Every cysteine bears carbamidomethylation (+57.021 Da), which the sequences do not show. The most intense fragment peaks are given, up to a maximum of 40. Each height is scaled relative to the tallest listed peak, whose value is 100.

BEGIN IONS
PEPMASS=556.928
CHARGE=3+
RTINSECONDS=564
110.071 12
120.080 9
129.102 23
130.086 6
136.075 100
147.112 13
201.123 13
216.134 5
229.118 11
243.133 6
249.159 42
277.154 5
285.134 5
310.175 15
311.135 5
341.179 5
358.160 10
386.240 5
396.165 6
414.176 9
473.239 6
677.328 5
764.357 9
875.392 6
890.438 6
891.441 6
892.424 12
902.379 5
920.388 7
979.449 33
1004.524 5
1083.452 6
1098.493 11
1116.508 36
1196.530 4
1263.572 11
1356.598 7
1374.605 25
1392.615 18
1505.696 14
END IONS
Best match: YIEFHSQSGFYYK
Estimated probability: 99%
Calculated mass: 1667.7620 Da
Cleavages seen: 11 of 12
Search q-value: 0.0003
Observed mass: 1667.762 Da
Labelled peaks:
- 110.071: immonium H
- 120.080: immonium F
- 129.102: y(1)-H2O
- 130.086: y(1)-NH3
- 136.075: immonium Y
- 147.112: y(1)
- 243.133: int IE
- 249.159: a(2)
- 277.154: b(2)
- 285.134: int FH
- 310.175: y(2)
- 396.165: int EFH-H2O
- 414.176: int EFH
- 473.239: y(3)
- 677.328: y(5)
- 764.357: y(6)
- 875.392: y(7)-NH3
- 892.424: y(7)
- 979.449: y(8)
- 1098.493: y(9)-H2O
- 1116.508: y(9)
- 1196.530: b(10)
- 1263.572: y(10)
- 1374.605: y(11)-H2O
- 1392.615: y(11)
- 1505.696: y(12)

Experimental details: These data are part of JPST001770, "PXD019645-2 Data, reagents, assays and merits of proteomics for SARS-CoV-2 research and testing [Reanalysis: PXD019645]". Protein cleavage by trypsin. Run on Orbitrap Fusion Lumos.